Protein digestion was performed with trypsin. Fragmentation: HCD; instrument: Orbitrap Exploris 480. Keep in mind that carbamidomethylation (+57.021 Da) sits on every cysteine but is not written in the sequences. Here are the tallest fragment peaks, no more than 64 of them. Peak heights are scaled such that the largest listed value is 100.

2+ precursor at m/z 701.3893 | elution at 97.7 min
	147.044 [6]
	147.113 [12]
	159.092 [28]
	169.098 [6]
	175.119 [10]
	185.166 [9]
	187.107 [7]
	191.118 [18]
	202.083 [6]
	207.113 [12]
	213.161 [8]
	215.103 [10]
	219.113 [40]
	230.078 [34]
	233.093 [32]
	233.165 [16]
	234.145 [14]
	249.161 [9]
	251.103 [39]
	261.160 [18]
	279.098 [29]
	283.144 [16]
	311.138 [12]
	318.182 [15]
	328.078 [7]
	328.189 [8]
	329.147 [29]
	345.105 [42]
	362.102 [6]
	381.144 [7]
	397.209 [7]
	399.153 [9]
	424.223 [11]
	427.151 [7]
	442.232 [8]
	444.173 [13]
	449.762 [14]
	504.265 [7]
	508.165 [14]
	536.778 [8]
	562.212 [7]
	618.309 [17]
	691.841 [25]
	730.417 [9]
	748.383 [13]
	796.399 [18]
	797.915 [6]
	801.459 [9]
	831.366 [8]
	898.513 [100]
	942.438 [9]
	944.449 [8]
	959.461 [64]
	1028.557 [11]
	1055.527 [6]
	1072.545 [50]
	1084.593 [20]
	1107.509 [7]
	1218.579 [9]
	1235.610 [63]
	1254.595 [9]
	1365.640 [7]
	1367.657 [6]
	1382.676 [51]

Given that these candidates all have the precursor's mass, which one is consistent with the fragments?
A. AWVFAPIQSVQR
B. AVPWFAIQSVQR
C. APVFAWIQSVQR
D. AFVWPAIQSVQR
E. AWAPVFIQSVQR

Option D, AFVWPAIQSVQR. How many b and y ions match? 5 for A, 3 for B, 3 for C, 9 for D and 2 for E.

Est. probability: 99%
Ion assignments: 175.12: y1, 730.42: y6, 801.46: y7, 898.51: y8, 449.76: y8++, 1084.59: y9, 219.11: b2, 318.18: b3, 504.27: b4, 191.12: a2, 159.09: immonium W
Likely interfering peptide: YDNDVLFYIYNREYSK, charge 3, m/z 701.33; its peaks: 147.11: y1, 234.15: y2, 279.10: b2, 397.21: y3, 508.17: b4, 796.40: y6, 959.46: y7, 1072.55: y8, 1235.61: y9, 1382.68: y10